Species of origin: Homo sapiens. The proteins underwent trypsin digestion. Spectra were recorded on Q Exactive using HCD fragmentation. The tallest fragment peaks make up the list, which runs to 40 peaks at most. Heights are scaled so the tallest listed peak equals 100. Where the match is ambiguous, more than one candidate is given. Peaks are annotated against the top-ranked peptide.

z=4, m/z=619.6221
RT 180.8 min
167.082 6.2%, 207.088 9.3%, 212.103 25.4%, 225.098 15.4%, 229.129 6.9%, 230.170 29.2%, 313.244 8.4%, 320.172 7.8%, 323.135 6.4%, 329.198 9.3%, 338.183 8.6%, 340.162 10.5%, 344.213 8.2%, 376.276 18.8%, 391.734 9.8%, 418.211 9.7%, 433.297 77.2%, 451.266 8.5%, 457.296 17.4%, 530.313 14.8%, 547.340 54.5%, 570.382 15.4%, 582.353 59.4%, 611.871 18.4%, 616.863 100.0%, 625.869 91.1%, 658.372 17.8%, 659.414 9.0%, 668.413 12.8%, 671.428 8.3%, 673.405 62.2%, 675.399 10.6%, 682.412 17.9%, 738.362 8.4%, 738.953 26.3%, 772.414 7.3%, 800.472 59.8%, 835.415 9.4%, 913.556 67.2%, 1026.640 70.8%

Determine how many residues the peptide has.
Its length is 18 residues.

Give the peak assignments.
* 376.276 = y1 +K(+229.16)
* 433.297 = y2 +G
* 547.340 = y3 +N
* 675.399 = y4 +Q
* 344.213 = b1 +(+229.16)-N
* 457.296 = b2 +I
* 570.382 = b3 +I
* 671.428 = b4 +T
* 800.472 = b5 +E
* 913.556 = b6 +I
* 1026.640 = b7 +I
* 582.353 = b8++ +H
* 625.869 = b9++ +S
* 682.412 = b10++ +I
* 738.953 = b11++ +L
* 530.313 = y3-NH3
* 658.372 = y4-NH3
* 772.414 = y5-NH3
* 616.863 = b9-H2O++
* 673.405 = b10-H2O++
* 207.088 = internal HS-H2O
* 212.103 = internal PN
* 225.098 = internal HS
* 320.172 = internal IHS-H2O
* 338.183 = internal IHS
* 340.162 = internal PNQ
* 451.266 = internal IIHS
* 230.170 = cleaved tag

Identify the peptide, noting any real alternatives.
(+229.16)-NIITEIIHSILLPNQNGK(+229.16), firm

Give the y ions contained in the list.
y1, y2, y3 and y4.